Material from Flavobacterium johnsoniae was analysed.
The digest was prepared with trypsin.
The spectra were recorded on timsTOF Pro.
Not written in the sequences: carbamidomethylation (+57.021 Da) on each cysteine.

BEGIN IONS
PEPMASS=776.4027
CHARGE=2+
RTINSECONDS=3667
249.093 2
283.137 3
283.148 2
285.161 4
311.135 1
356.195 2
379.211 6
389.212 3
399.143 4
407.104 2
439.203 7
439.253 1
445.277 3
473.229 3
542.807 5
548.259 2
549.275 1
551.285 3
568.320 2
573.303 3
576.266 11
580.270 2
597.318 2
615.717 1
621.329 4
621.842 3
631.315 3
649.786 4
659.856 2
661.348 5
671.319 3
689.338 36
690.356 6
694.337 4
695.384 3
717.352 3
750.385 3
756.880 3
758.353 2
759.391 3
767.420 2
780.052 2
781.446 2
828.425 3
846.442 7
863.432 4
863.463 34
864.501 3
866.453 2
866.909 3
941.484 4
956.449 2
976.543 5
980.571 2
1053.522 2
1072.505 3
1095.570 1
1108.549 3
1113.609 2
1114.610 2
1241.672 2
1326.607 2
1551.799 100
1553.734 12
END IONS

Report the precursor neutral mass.
Computed: 1550.791 Da. Method: (m/z − 1.00728) × 2.

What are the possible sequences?
FYQHIPASYLNAK (secure)

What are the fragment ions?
{"283.148": "a2", "311.135": "b2", "379.211": "int(QHI)", "439.203": "b3", "445.277": "y4", "548.259": "a4", "576.266": "b4", "621.329": "y11++", "661.348": "a5", "671.319": "b5-H2O", "689.338": "b5", "694.337": "b12-H2O++", "695.384": "y6", "846.442": "y8-NH3", "863.463": "y8", "976.543": "y9", "1113.609": "y10", "1114.610": "y10 isotope", "1241.672": "y11", "1551.799": "prec"}

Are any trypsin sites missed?
No missed sites.

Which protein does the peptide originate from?
Peptidase family M28 (SAMN05444388_102191, A0A1M5IP66), residues 90 to 102.

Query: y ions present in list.
y4, y6, y8, y9, y10 and y11.

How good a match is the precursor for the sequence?
The theoretical value, m/z 776.4014, yields a relative error of +1.7 ppm.